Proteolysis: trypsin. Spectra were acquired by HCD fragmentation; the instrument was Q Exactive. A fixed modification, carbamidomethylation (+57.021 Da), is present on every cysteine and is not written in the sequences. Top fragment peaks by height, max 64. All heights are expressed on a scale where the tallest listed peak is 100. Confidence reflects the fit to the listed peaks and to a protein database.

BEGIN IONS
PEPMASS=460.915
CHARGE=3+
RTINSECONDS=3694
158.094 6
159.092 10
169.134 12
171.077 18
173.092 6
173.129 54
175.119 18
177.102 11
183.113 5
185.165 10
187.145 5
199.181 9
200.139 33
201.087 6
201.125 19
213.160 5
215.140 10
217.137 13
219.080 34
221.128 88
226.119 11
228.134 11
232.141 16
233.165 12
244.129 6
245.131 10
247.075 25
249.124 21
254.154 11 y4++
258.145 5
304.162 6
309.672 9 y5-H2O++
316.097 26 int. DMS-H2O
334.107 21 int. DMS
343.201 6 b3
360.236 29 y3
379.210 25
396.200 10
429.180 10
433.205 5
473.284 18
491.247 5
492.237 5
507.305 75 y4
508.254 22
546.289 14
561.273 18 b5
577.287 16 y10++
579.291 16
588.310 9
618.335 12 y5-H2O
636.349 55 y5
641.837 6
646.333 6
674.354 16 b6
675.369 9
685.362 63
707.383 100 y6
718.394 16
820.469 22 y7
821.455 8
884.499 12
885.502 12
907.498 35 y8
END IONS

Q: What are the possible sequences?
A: VKDMSLAEFGRK - 99%

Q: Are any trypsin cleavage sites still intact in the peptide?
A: Cleavage was missed after K2 and R11, for a total of 2.

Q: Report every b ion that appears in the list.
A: b3, b5 and b6.

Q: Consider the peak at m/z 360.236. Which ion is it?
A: What appears at m/z 360.236 is y3, namely the last 3 residues (GRK), charge 1+.